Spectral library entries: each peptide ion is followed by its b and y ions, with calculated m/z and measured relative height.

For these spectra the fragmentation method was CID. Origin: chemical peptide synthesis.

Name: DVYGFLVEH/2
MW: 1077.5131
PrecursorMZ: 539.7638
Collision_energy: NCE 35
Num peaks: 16
215.10 27 b2
249.14 2 y4^2
285.12 4 y2
378.17 12 b3
384.19 17 y3
432.72 57 y7^2
435.19 13 b4
482.25 1 y8^2
497.27 21 y4
582.26 12 b5
644.34 15 y5
695.34 10 b6
701.36 44 y6
794.41 6 b7
864.43 100 y7
923.45 1 b8

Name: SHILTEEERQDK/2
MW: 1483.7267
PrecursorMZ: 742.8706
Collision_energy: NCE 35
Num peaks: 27
225.10 42 b2
262.14 4 y2
338.18 100 b3
390.20 2 y3
451.27 29 b4
467.22 1 y7^2
517.74 2 y8^2
546.30 43 y4
548.28 4 b9^2
552.31 12 b5
574.28 2 y9^2
612.30 4 b10^2
630.83 44 y10^2
669.82 40 b11^2
675.34 31 y5
681.36 13 b6
699.35 14 y11^2
804.38 26 y6
810.40 22 b7
933.43 36 y7
939.44 28 b8
1034.47 87 y8
1095.54 14 b9
1147.56 98 y9
1223.60 7 b10
1260.64 47 y10
1338.63 18 b11

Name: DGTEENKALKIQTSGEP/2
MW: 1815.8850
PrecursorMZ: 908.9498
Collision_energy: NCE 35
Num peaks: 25
490.21 1 y5
532.19 2 b5
600.32 2 b11^2
618.27 3 y6
646.23 2 b6
714.87 2 b13^2
731.36 4 y7
758.39 2 b14^2
772.40 1 y14^2
774.33 4 b7
786.90 4 b15^2
822.93 2 y15^2
845.36 9 b8
851.42 100 b16^2
859.45 10 y8
958.45 21 b9
972.54 3 y9
1043.57 5 y10
1086.54 6 b10
1171.67 4 y11
1199.63 9 b11
1285.71 2 y12
1327.69 5 b12
1414.75 1 y13
1428.73 1 b13

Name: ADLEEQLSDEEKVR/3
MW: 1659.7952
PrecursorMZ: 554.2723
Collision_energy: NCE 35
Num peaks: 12
187.07 5 b2
300.16 5 b3
388.20 4 y6^2
429.20 6 b4
431.72 12 y7^2
488.26 7 y8^2
616.81 96 y10^2
681.33 69 y11^2
686.30 1 b6
737.87 100 y12^2
795.39 15 y13^2
799.38 2 b7